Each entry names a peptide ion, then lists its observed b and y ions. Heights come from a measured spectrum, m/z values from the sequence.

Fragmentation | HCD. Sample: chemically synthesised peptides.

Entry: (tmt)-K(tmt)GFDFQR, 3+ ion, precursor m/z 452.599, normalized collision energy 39
<pre>
175.119	34 "y1"
294.218	4 "b1^2"
303.178	3 "y2"
322.728	5 "b2^2"
396.263	7 "b3^2"
450.246	39 "y3"
453.776	100 "b4^2"
527.310	8 "b5^2"
565.273	2 "y4"
591.340	8 "b6^2"
769.363	5 "y6"
906.545	1 "b4"
</pre>

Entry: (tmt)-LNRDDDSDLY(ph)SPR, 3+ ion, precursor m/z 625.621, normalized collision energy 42
<pre>
175.119	31 "y1"
272.172	25 "y2"
307.203	6 "b3^2"
343.254	14 "b1"
359.204	17 "y3"
364.716	28 "b4^2"
422.230	54 "b5^2"
457.297	13 "b2"
479.743	60 "b6^2"
523.259	7 "b7^2"
580.773	100 "b8^2"
602.233	25 "y4"
637.315	23 "b9^2"
715.317	42 "y5"
758.830	9 "b10^2"
802.346	5 "b11^2"
830.344	11 "y6"
850.872	4 "b12^2"
917.376	22 "y7"
958.479	3 "b6"
1032.403	11 "y8"
1147.430	4 "y9"
1160.538	6 "b8"
1262.457	2 "y10"
1273.622	1 "b9"
</pre>

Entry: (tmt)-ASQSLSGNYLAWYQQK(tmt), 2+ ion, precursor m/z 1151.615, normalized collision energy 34
<pre>
301.207	41 "b1"
376.276	85 "y1"
388.239	36 "b2"
504.334	73 "y2"
516.298	54 "b3"
603.330	66 "b4"
632.393	77 "y3"
716.414	61 "b5"
795.456	100 "y4"
803.446	40 "b6"
860.468	14 "b7"
974.510	49 "b8"
981.536	81 "y5"
1052.573	65 "y6"
1137.574	50 "b9"
1165.657	28 "y7"
1250.658	51 "b10"
1321.695	56 "b11"
1328.720	15 "y8"
1442.763	5 "y9"
1499.784	11 "y10"
1507.774	15 "b12"
1586.816	15 "y11"
1670.838	6 "b13"
1699.901	4 "y12"
1786.932	4 "y13"
1798.896	3 "b14"
</pre>

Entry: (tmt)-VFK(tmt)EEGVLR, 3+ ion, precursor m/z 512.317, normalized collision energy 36
<pre>
175.119	61 "y1"
288.203	3 "y2"
329.239	16 "b1"
387.271	1 "y3"
417.286	8 "b3^2"
444.293	28 "y4"
476.307	6 "b2"
481.807	20 "b4^2"
530.322	6 "y7^2"
546.329	31 "b5^2"
573.336	19 "y5"
574.839	100 "b6^2"
603.856	39 "y8^2"
624.374	57 "b7^2"
680.916	42 "b8^2"
702.378	10 "y6"
1148.672	7 "b6"
1206.704	9 "y8"
1247.740	2 "b7"
</pre>

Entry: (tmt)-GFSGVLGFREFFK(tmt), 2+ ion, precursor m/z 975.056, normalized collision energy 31
<pre>
287.192	30 "b1"
376.276	100 "y1"
434.260	45 "b2"
521.292	33 "b3"
523.344	28 "y2"
578.314	22 "b4"
640.353	12 "b10^2"
670.413	38 "y3"
677.382	66 "b5"
713.888	11 "b11^2"
714.914	11 "y10^2"
758.430	11 "y11^2"
787.422	38 "b12^2"
790.466	51 "b6"
799.455	26 "y4"
831.964	39 "y12^2"
847.488	22 "b7"
955.556	14 "y5"
994.556	19 "b8"
1150.657	13 "b9"
1159.646	54 "y7"
1272.730	50 "y8"
1279.700	20 "b10"
1371.799	8 "y9"
1426.768	10 "b11"
1428.820	17 "y10"
1515.852	31 "y11"
1573.836	26 "b12"
1662.921	10 "y12"
</pre>

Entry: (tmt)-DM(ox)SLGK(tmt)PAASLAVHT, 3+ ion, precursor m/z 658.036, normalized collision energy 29
<pre>
257.124	74 "y2"
345.197	9 "b1"
356.193	6 "y3"
427.230	4 "y4"
540.314	2 "y5"
553.818	27 "b6^2"
637.863	9 "b8^2"
640.880	1 "y11^2"
673.381	10 "b9^2"
692.349	2 "b4"
697.422	1 "y12^2"
698.383	1 "y7"
716.897	20 "b10^2"
740.938	3 "y13^2"
749.370	1 "b5"
773.439	27 "b11^2"
808.958	100 "b12^2"
814.456	2 "y14^2"
858.492	87 "b13^2"
866.473	3 "y9"
</pre>

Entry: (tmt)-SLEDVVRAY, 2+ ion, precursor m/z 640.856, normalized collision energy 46
<pre>
182.081	7 "y1"
253.118	2 "y2"
317.202	11 "b1"
409.219	4 "y3"
430.286	9 "b2"
508.288	3 "y4"
514.801	2 "b7^2"
559.329	18 "b3"
607.356	24 "y5"
674.356	100 "b4"
773.424	20 "b5"
851.426	2 "y7"
872.493	4 "b6"
964.510	2 "y8"
</pre>

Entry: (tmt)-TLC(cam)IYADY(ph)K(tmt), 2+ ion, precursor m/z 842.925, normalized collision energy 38
<pre>
331.218	89 "b1"
376.276	42 "y1"
444.302	56 "b2"
604.333	100 "b3"
619.305	84 "y2"
717.417	48 "b4"
734.332	26 "y3"
805.369	36 "y4"
880.480	34 "b5"
951.517	16 "b6"
968.433	36 "y5"
1066.544	37 "b7"
1081.517	13 "y6"
1241.547	8 "y7"
1309.574	3 "b8"
1354.632	8 "y8"
</pre>

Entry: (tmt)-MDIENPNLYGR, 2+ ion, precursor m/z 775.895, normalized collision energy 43
<pre>
175.119	34 "y1"
232.140	11 "y2"
361.211	14 "b1"
395.204	15 "y3"
476.238	100 "b2"
508.288	9 "y4"
589.322	35 "b3"
718.364	55 "b4"
719.383	37 "y6"
832.407	68 "b5"
833.426	38 "y7"
962.469	7 "y8"
1043.503	14 "b7"
1075.553	28 "y9"
1190.580	7 "y10"
</pre>

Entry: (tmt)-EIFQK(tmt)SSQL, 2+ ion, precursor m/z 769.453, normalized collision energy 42
<pre>
359.213	100 "b1"
472.297	35 "b2"
552.845	7 "b5^2"
596.361	5 "b6^2"
619.365	19 "b3"
639.877	4 "b7^2"
703.906	3 "b8^2"
747.424	16 "b4"
791.482	8 "y5"
919.541	6 "y6"
1066.609	6 "y7"
1179.693	3 "y8"
</pre>

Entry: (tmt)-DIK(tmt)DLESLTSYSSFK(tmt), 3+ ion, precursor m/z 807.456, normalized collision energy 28
<pre>
345.197	10 "b1"
376.276	27 "y1"
408.273	5 "b3^2"
430.739	1 "y5^2"
458.281	3 "b2"
465.787	100 "b4^2"
522.329	16 "b5^2"
523.344	23 "y2"
524.779	2 "y7^2"
586.850	47 "b6^2"
610.376	33 "y3"
630.366	38 "b7^2"
686.908	61 "b8^2"
697.408	53 "y4"
737.432	56 "b9^2"
780.948	38 "b10^2"
860.472	20 "y5"
862.480	19 "b11^2"
905.996	17 "b12^2"
930.566	1 "b4"
947.504	21 "y6"
949.512	8 "b13^2"
982.043	1 "y13^2"
1023.046	3 "b14^2"
1038.585	3 "y14^2"
1048.551	16 "y7"
1161.635	3 "y8"
1172.693	1 "b6"
1248.667	4 "y9"
1377.710	1 "y10"
1490.794	3 "y11"
</pre>

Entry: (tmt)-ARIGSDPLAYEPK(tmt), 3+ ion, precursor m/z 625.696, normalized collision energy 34
<pre>
237.168	4 "y2^2"
376.276	5 "y1"
415.240	100 "b6^2"
463.766	5 "b7^2"
473.328	36 "y2"
520.309	8 "b8^2"
555.827	12 "b9^2"
602.371	4 "y3"
637.359	5 "b10^2"
701.880	6 "b11^2"
765.434	4 "y4"
829.473	4 "b6"
836.472	3 "y5"
1046.608	6 "y7"
</pre>

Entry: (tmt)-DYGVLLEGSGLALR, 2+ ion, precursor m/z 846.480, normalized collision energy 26
<pre>
175.119	56 "y1"
288.203	8 "y2"
345.197	99 "b1"
359.240	9 "y3"
508.260	37 "b2"
529.346	6 "y5"
565.282	22 "b3"
616.378	9 "y6"
664.350	67 "b4"
673.399	100 "y7"
674.385	30 "y13^2"
777.434	60 "b5"
802.442	43 "y8"
890.518	41 "b6"
915.526	36 "y9"
1019.561	71 "b7"
1028.610	48 "y10"
1076.583	8 "b8"
1127.678	13 "y11"
1163.615	5 "b9"
1184.700	27 "y12"
1220.636	13 "b10"
1333.720	11 "b11"
1347.763	50 "y13"
1404.757	16 "b12"
1517.841	24 "b13"
</pre>

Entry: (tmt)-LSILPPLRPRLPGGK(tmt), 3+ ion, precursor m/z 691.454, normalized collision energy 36
<pre>
294.189	3 "y4^2"
343.254	60 "b1"
350.731	1 "y5^2"
376.276	37 "y1"
430.286	42 "b2"
433.297	6 "y2"
477.308	29 "y7^2"
490.319	3 "y3"
543.370	53 "b3"
555.359	4 "y8^2"
560.376	15 "b8^2"
587.371	42 "y4"
611.901	2 "y9^2"
656.454	78 "b4"
660.427	6 "y10^2"
686.953	21 "b10^2"
700.456	67 "y5"
708.954	100 "y11^2"
753.507	4 "b5"
765.496	37 "y12^2"
822.038	20 "y13^2"
849.043	6 "b14^2"
856.557	4 "y6"
865.554	83 "y14^2"
953.609	21 "y7"
963.644	4 "b7"
1119.745	6 "b8"
1319.847	3 "y10"
1416.900	4 "y11"
</pre>